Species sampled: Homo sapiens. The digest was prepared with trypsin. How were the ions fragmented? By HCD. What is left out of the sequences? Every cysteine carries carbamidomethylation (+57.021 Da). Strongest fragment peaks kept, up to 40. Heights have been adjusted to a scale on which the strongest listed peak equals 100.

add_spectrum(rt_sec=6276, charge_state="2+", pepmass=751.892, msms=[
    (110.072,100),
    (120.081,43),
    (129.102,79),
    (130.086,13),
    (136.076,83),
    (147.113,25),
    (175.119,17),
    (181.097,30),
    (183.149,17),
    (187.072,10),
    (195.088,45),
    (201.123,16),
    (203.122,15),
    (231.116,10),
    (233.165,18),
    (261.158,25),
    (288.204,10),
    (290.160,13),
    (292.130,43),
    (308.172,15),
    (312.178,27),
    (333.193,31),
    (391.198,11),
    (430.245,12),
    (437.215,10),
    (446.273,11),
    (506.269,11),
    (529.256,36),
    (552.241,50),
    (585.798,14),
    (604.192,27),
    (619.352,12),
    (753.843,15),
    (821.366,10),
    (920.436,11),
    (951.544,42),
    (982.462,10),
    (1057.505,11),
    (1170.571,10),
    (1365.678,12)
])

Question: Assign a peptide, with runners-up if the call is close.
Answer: HGIEDPGTLHIWK (99%)

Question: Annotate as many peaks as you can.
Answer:
ion	m/z
Imm-H	110.07
y1-H2O	129.10
b5	552.24
b2	195.09
y8	951.54
b10++	529.26
y2	333.19
y1	147.11
b3	308.17
b11++	585.80
y1-NH3	130.09
b3-H2O	290.16
internal-PGTLHI	619.35
b10	1057.51
internal-PGTLH	506.27
y3	446.27
b9	920.44
b4	437.22